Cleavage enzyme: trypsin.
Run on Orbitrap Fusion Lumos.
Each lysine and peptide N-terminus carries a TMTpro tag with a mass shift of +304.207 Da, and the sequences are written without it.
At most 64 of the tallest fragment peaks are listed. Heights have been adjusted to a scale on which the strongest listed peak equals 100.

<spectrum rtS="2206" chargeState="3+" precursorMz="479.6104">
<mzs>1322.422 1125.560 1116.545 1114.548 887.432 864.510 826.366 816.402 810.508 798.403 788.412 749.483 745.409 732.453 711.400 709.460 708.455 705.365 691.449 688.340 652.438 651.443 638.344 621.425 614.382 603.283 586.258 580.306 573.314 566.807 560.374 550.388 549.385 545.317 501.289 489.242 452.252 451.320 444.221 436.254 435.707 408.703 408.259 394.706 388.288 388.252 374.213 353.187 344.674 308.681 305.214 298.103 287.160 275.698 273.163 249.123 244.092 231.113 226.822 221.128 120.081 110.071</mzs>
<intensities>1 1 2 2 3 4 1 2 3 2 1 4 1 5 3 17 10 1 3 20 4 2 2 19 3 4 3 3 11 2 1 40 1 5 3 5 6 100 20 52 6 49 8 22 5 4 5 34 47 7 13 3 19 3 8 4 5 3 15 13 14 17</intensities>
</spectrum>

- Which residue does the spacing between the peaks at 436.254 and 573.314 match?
  The residue mass of histidine (H) is 137.059, which matches the gap of 137.060.

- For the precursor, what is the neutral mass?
  The calculation (m/z − 1.00728) × 3 returns 1435.809 Da.

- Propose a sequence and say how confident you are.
  MHDQAVK
Confidence: 99%
Other candidates: none

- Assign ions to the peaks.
  m/z 110.071: Imm-H
m/z 244.092: int DQ
m/z 275.698: y2++
m/z 287.160: b2++
m/z 305.214: tag ion
m/z 344.674: b3++
m/z 408.259: a1+
m/z 408.703: b4++
m/z 435.707: b5-NH3++
m/z 436.254: b1+
m/z 444.221: b5++
m/z 451.320: y1+
m/z 501.289: y6++
m/z 545.317: a2+
m/z 550.388: y2+
m/z 573.314: b2+
m/z 621.425: y3+
m/z 688.340: b3+
m/z 732.453: y4-NH3+
m/z 749.483: y4+
m/z 816.402: b4+
m/z 864.510: y5+
m/z 887.432: b5+

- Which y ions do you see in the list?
  y1, y2, y3, y4, y5 and y6.

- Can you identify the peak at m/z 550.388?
  m/z 550.388: y2+, the last 2 residues (VK), charge 1+.

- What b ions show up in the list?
  b1, b2, b3, b4 and b5.

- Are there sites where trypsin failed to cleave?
  None were missed.